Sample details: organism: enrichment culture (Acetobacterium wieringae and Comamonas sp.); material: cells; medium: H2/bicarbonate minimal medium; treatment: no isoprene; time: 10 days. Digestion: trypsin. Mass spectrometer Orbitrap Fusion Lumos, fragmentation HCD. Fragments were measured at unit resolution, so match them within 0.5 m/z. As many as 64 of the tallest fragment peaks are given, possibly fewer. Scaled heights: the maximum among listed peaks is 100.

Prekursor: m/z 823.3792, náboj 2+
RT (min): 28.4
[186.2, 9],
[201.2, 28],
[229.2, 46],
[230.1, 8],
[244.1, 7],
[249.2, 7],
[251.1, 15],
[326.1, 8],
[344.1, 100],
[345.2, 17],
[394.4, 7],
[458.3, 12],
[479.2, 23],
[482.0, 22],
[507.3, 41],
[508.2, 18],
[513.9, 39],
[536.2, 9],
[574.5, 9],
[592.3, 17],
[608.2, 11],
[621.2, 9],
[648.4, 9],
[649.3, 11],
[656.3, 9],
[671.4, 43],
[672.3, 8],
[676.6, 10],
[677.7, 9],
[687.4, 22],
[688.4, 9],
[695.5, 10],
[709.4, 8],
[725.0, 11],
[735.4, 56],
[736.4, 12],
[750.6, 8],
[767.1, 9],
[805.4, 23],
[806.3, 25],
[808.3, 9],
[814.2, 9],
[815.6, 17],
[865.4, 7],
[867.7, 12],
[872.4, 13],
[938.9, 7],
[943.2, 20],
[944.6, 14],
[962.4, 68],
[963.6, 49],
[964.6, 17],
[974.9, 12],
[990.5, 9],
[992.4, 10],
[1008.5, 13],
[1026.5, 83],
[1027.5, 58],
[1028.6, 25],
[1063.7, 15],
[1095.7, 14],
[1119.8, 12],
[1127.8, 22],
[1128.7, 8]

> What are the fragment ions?
y7+ at 735.4; y8+ at 872.4; y10+ at 1026.5; y10++ at 513.9; y13++ at 709.4; b2+ at 229.2; b3+ at 344.1; b4+ at 507.3; b9+ at 1008.5; b14++ at 750.6; b3-H2O+ at 326.1; b9-H2O+ at 990.5; a2+ at 201.2; a4+ at 479.2; a5+ at 592.3; b4+ isotope at 508.2; y7+ isotope at 736.4; y10+ isotope at 1027.5

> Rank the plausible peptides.
1. DIDYIPGHPM(+15.99)AGSEK (confidence 99%)

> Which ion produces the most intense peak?
The peak at m/z 344.1 is b3+: the first 3 residues (DID), charge 1+.

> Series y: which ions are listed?
y7, y8, y10 and y13.

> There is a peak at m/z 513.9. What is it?
m/z 513.9 is y10++: the last 10 residues (PGHPMAGSEK), charge 2+.